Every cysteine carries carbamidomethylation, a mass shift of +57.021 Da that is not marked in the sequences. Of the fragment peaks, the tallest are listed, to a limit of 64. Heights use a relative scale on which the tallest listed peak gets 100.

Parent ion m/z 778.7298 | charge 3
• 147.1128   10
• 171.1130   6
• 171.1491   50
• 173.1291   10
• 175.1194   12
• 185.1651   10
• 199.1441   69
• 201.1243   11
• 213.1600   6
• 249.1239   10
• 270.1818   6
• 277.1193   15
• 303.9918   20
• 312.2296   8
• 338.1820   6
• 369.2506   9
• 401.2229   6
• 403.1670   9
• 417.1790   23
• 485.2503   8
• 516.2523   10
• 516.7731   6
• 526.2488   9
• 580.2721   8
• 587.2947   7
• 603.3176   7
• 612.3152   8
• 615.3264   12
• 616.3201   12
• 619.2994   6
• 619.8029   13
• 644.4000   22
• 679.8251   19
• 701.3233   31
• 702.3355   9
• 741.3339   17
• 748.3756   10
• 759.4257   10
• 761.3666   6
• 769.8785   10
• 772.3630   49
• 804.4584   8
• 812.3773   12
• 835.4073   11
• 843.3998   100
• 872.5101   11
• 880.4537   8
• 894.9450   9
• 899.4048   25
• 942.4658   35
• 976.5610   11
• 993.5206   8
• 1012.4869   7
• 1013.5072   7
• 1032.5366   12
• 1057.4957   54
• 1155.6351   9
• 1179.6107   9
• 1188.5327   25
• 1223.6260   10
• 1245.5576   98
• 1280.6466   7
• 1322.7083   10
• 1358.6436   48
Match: VVQSETHVITEVLSASQGFM[Oxidation]R
Match probability: 99%
Close rivals: -
Modified residues: oxidation on M20; Elemental formula: C100H164N28O34S; Calculated mass: 2333.1685 Da; Share of listed intensity explained: 24%; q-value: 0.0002; Protein match: E3 ubiquitin-protein ligase RNF213 (LOC509283, A0A3Q1LV49); Protein's organism: Bos taurus
Fragment annotation: a2 at 171.1491; y1 at 175.1194; b2 at 199.1441; y4 at 526.2488; b11-H2O++ at 603.3176; b11++ at 612.3152; y6 at 741.3339; y7-CH4SO at 748.3756; y7 at 812.3773; y8-CH4SO at 835.4073; b8 at 880.4537; y8 at 899.4048; y9 at 1012.4869; b11 at 1223.6260; b12 at 1322.7083
Further peaks fit a co-eluting peptide: VVIGMDVAASEFYR, 2+, precursor 778.89. Ions: b3 at 312.2296; y2 at 338.1820; b4 at 369.2506; y3 at 485.2503; y5 at 701.3233; y6 at 772.3630; y7 at 843.3998; y8 at 942.4658; y9 at 1057.4957; y10 at 1188.5327; y11 at 1245.5576; y12 at 1358.6436

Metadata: The sample under study is from Bos taurus. The sample: material: testes parenchyma. Proteolytic enzyme: trypsin. Fragmentation was carried out by HCD, with Q Exactive as the instrument.